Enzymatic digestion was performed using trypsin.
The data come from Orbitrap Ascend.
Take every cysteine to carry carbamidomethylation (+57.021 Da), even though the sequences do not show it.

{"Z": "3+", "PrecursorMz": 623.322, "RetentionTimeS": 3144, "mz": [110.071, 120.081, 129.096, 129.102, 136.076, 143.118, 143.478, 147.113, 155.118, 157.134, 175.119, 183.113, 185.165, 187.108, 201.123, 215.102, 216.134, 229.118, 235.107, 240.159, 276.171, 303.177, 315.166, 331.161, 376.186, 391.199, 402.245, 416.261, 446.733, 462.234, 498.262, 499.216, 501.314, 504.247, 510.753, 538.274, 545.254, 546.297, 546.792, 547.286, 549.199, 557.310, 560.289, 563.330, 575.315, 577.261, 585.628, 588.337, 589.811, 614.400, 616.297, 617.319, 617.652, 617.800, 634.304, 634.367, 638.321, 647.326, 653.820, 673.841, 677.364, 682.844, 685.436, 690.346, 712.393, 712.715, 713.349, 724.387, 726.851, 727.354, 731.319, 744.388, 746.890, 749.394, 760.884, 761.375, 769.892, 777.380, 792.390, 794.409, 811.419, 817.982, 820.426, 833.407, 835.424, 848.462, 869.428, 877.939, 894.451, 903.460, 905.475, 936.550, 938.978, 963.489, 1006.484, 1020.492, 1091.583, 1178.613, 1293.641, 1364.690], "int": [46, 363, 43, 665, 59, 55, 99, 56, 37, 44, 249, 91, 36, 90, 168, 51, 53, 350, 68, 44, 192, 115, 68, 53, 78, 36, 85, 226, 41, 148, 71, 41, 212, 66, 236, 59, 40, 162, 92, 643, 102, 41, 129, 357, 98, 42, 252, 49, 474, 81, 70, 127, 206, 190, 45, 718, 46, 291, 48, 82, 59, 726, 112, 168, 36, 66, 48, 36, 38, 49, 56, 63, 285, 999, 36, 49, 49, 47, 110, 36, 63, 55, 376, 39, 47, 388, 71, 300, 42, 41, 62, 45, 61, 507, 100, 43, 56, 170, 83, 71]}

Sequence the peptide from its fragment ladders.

In neutral form, the 3+ precursor at m/z 623.322 has a mass of 1866.944 Da.

Take water plus a proton (19.018) as the start and read the y series from the C-terminus:
y1 175.119: +156.101 = R
y2 303.177: +128.058 = Q
y3 416.261: +113.084 = L/I
y4 563.330: +147.069 = F
y5 634.367: +71.037 = A
y6 749.394: +115.027 = D
y7 848.462: +99.068 = V
y8 963.489: +115.027 = D
y9 1091.583: +128.094 = K
y10 1178.613: +87.030 = S
y11 1293.641: +115.028 = perhaps D
y12 1364.690: +71.049 = A
Delta (MH+ - last y): 503.26 = unidentified residues

Starting from a proton (1.007), the b series reads from the N-terminus:
b2 229.118: +228.111 = maybe D + L/I, or E + V, or M + P; order not shown
b3 376.186: +147.068 = F
b5 575.315: +199.129 = maybe A + K; order not shown
b6 690.346: +115.031 = perhaps D
b7 777.380: +87.034 = S
b8 905.475: +128.095 = K
b9 1020.492: +115.017 = D

Joining the ladders at b 376.186 and y 1364.690: 128.08 = K

Partial sequence: [228.111 Da]FKA[115.031 Da]SKDVDAFLQR. Each L may be isoleucine.

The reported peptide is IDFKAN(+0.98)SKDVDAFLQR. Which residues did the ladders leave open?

The gap of 228.111 is ID, calculated 228.111.
The gap of 115.031 is N(+0.98), calculated 115.027.
The peptide's calculated mass is 1866.948 Da.

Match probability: 0.99
Annotation: 749.394 (y6), 682.844 (y12²⁺), 634.367 (y5), 547.286 (y14³⁺), 963.489 (y8), 589.811 (y10²⁺), 848.462 (y7), 820.426 (y14²⁺), 120.081 (Imm-F), 563.330 (y4), 229.118 (b2), 877.939 (y15²⁺), 647.326 (y11²⁺), 746.890 (y13²⁺), 585.628 (y15³⁺), 175.119 (y1), 510.753 (b9²⁺), 416.261 (y3), 617.652 (parent-NH3³⁺), 276.171 (int. FK), 617.800 (b11²⁺), 1178.613 (y10), 201.123 (a2), 690.346 (b6), 546.297 (y9²⁺), 462.234 (int. DFKA), 560.289 (b10²⁺), 617.319 (parent-H2O³⁺), 303.177 (y2), 575.315 (b5), 187.108 (int. DV-CO), 1293.641 (y11), 673.841 (y12-H2O²⁺), 376.186 (b3), 498.262 (y13³⁺), 869.428 (y15-NH3²⁺), 1364.690 (y12), 315.166 (int. KAN(+0.98)), 811.419 (y14-H2O²⁺), 905.475 (b8), 1091.583 (y9), 331.161 (int. N(+0.98)SK), 216.134 (int. SK), 215.102 (int. DV), 727.354 (b13²⁺ isotope), 777.380 (b7), 638.321 (y11-H2O²⁺), 1020.492 (b9), 557.310 (b5-H2O), 726.851 (b13²⁺), 391.199 (int. DFK)